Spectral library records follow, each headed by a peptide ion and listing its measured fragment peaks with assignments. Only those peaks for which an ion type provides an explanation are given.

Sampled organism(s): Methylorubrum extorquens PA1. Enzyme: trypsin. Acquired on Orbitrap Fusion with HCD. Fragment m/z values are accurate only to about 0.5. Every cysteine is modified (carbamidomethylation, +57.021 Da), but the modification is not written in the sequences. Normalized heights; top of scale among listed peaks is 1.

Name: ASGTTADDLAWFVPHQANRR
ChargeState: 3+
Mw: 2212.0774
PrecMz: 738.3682
peakList:
  863.12: 1.000  # y14^2+
  898.68: 0.929  # y15^2+
  949.21: 0.882  # y16^2+
  748.12: 0.504  # y12^2+
  656.04: 0.410  # y10^2+
  691.53: 0.392  # y11^2+
  1028.23: 0.378  # y18^2+
  805.55: 0.373  # y13^2+
  439.93: 0.175  # y7^2+
  175.02: 0.168  # y1
  157.12: 0.143  # y1-H2O
  131.16: 0.125  # a2
  732.46: 0.120  # precursor-H2O^3+
  198.05: 0.112  # b3-H2O
  489.20: 0.101  # b6
  120.27: 0.099  # F immonium
  317.27: 0.094  # b4
  999.45: 0.088  # y17^2+
Assignment confidence: firm

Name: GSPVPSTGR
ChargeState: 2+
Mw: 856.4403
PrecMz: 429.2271
peakList:
  517.27: 1.000  # y5
  259.16: 0.232  # y5^2+
  518.35: 0.220  # y5 isotope
  224.04: 0.122  # b3-H2O
  313.26: 0.057  # a4
  242.08: 0.049  # b3
  499.31: 0.032  # y5-H2O
  175.18: 0.031  # y1
  616.42: 0.031  # y6
  117.21: 0.028  # a2
  215.16: 0.021  # y2-NH3
Assignment confidence: firm

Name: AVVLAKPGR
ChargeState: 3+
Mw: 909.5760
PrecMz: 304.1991
peakList:
  329.28: 1.000  # y3
  528.41: 0.894  # y5
  529.28: 0.311  # y5 isotope
  457.34: 0.293  # y4
  312.28: 0.273  # y3-NH3
  321.55: 0.250  # y6^2+
  641.49: 0.206  # y6
  229.46: 0.097  # y4^2+
  265.00: 0.093  # y5^2+
  642.41: 0.092  # y6 isotope
  458.30: 0.090  # y4 isotope
  371.00: 0.065  # y7^2+
  511.36: 0.043  # y5-NH3
  311.32: 0.041  # y3-H2O
  440.31: 0.023  # y4-NH3
  512.35: 0.014  # y5-NH3 isotope
Assignment confidence: firm

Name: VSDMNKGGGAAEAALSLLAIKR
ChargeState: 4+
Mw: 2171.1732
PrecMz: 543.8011
peakList:
  692.15: 1.000  # y21^3+ or y14^2+
  800.59: 0.610  # y7
  713.60: 0.574  # y6
  159.14: 0.555  # a2
  749.51: 0.525  # y16^2+
  175.25: 0.434  # y1
  600.49: 0.430  # y5
  487.34: 0.423  # y4
  492.89: 0.404  # y9^2+
  300.75: 0.360  # y5^2+
  714.56: 0.336  # y6 isotope
  801.73: 0.310  # y7 isotope
  813.56: 0.270  # y17^2+
  187.18: 0.215  # b2
  913.80: 0.214  # y8
  559.62: 0.189  # b12^2+
  302.15: 0.188  # b3
  244.27: 0.180  # y4^2+
  984.67: 0.179  # y9
  357.31: 0.167  # y6^2+
  628.36: 0.165  # y12^2+
  592.92: 0.155  # y11^2+
  601.40: 0.148  # y5 isotope
Assignment confidence: firm